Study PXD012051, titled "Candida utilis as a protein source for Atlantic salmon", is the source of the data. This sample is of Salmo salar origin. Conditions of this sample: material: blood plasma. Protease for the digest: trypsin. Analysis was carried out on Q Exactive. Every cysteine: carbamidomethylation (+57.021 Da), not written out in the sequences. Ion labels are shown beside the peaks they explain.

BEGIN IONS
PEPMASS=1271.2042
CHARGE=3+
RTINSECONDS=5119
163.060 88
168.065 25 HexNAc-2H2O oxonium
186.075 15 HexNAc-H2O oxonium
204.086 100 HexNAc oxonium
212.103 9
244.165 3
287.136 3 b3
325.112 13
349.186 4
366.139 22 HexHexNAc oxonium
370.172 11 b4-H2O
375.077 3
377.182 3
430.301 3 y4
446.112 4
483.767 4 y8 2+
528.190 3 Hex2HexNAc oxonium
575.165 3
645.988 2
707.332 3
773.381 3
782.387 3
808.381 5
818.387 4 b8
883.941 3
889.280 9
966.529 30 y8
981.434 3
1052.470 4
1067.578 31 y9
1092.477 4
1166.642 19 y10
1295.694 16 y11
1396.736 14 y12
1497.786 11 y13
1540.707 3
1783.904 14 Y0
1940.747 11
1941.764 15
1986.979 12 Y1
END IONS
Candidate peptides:
1. N(+2026.69)ATTTEVTPEFYAVLK via the M+1 peak (90%)
Formula: C157H252N20O87 | Calculated monoisotopic mass: 3809.5910 Da | Backbone bonds with an ion: 7 of 15 | Source protein: Apolipoprotein B-100 (LOC106571178, A0A1S3M854) | Protein's organism: Salmo salar | Observed mass: 3810.591 Da (M+1 peak) | Order not shown by the fragments: N1-T3, P9-Y12, A13-K16